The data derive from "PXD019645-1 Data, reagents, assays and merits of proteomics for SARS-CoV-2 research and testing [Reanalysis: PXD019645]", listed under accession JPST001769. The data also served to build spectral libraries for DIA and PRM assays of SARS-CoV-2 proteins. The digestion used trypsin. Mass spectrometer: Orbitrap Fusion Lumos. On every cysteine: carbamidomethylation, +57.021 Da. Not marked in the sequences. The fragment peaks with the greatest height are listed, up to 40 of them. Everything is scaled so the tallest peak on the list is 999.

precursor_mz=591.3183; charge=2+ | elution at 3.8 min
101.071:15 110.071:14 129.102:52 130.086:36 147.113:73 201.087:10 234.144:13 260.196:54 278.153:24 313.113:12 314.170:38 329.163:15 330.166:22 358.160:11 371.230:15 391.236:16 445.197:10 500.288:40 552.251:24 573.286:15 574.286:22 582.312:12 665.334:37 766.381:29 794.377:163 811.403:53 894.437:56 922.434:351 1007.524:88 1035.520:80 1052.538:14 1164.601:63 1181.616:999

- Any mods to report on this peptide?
  No, none.

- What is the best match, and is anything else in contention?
  1. HREELEQLK [99%]

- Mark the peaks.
  * 101.071 = Imm-Q
* 110.071 = Imm-H
* 129.102 = y1-H2O
* 130.086 = y1-NH3
* 147.113 = y1
* 260.196 = y2
* 371.230 = y3-NH3
* 552.251 = b4
* 582.312 = p-H2O^2
* 665.334 = b5
* 766.381 = a6
* 794.377 = b6
* 894.437 = a7
* 922.434 = b7
* 1007.524 = a8
* 1035.520 = b8

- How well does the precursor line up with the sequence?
  That is an error of +1.7 ppm, since the calculated m/z is 591.3173.